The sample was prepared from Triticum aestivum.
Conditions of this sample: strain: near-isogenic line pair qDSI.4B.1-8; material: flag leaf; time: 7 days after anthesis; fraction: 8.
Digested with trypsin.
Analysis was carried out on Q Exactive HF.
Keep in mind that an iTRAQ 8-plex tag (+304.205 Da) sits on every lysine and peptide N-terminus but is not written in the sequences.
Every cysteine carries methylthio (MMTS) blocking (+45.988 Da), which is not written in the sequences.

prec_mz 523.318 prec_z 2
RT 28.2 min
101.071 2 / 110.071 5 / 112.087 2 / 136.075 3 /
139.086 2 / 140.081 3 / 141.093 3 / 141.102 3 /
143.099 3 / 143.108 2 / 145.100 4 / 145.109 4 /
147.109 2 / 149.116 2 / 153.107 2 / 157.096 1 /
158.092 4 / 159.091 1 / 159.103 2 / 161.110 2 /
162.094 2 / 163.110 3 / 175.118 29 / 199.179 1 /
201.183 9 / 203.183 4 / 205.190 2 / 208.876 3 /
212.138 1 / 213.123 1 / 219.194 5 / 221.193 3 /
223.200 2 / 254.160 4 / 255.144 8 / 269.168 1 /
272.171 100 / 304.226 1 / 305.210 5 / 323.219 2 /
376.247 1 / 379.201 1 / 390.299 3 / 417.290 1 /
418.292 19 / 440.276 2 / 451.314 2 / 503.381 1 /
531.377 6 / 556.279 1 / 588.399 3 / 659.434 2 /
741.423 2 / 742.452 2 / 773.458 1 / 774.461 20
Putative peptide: LIGADPR - 95%
Mods: only the fixed ones
Calculated mass: 1044.6234 Da
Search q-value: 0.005
Precursor neutral mass: 1044.621 Da
Residues whose order the peaks leave open: none
Fragment matches: 175.12 y1; 272.17 y2; 418.29 b1; 531.38 b2; 588.40 b3; 659.43 b4; 774.46 b5; 158.09 y1-NH3; 254.16 y2-H2O; 255.14 y2-NH3; 390.30 a1; 503.38 a2; 112.09 R-NH3 immonium; 305.21 whole tag